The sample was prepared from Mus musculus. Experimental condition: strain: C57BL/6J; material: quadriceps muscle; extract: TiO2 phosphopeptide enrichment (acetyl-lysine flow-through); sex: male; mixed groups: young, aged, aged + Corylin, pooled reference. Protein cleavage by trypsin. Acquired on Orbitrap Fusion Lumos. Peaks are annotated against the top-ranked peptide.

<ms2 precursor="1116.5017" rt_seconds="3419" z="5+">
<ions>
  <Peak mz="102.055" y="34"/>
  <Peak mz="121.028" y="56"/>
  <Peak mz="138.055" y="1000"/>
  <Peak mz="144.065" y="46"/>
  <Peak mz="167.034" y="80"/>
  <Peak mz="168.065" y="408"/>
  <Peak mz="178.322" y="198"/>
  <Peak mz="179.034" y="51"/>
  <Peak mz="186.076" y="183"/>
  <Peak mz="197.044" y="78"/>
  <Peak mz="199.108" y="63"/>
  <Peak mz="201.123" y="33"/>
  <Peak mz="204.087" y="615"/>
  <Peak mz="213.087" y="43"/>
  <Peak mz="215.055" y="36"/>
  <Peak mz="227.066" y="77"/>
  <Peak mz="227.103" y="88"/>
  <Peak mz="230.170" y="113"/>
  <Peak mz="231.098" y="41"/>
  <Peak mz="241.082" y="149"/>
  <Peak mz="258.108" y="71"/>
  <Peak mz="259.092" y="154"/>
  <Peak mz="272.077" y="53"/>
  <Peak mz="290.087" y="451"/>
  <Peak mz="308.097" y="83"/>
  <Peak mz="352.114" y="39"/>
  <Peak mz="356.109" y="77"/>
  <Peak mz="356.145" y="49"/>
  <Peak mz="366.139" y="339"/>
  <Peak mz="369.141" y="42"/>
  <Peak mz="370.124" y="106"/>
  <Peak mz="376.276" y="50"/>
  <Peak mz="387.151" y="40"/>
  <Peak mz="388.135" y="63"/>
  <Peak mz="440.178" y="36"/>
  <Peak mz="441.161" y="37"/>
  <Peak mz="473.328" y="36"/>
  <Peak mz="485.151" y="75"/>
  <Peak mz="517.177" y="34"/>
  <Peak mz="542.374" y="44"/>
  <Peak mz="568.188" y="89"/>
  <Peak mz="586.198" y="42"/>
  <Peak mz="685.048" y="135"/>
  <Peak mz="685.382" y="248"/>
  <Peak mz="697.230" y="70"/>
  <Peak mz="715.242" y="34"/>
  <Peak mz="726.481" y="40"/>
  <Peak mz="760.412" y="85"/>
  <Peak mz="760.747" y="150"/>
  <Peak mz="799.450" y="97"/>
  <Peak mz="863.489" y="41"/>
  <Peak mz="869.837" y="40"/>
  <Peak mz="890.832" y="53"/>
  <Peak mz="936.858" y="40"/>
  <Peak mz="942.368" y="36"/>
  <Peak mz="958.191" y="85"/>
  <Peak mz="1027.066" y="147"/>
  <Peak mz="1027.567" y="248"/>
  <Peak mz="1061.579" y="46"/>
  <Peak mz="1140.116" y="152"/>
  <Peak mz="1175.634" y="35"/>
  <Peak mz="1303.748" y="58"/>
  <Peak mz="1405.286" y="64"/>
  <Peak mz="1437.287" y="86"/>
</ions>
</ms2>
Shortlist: unassigned